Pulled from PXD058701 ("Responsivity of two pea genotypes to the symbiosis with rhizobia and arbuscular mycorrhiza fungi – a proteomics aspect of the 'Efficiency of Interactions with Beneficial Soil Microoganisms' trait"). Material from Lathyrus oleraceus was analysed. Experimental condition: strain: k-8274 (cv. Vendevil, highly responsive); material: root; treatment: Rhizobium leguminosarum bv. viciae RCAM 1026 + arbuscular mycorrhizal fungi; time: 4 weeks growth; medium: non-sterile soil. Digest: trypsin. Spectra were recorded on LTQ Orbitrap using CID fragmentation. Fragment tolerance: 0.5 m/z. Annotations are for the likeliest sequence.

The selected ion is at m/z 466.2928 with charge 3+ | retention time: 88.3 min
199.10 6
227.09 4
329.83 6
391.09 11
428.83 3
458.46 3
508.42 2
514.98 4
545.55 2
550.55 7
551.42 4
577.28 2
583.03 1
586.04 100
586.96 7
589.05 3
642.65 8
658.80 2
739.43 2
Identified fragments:
mz,ion
329.83,y6 2+
458.46,y8 2+
514.98,y9 2+
550.55,y10 2+
586.04,y11 2+
391.09,y11 3+
642.65,y12 2+
428.83,y12 3+
227.09,b2
739.43,b7
199.10,a2
Leading candidate: IIAAIKEAGNIKR (medium); LIAAIKEAGNIKR (very low)
Observed mass: 1395.857 Da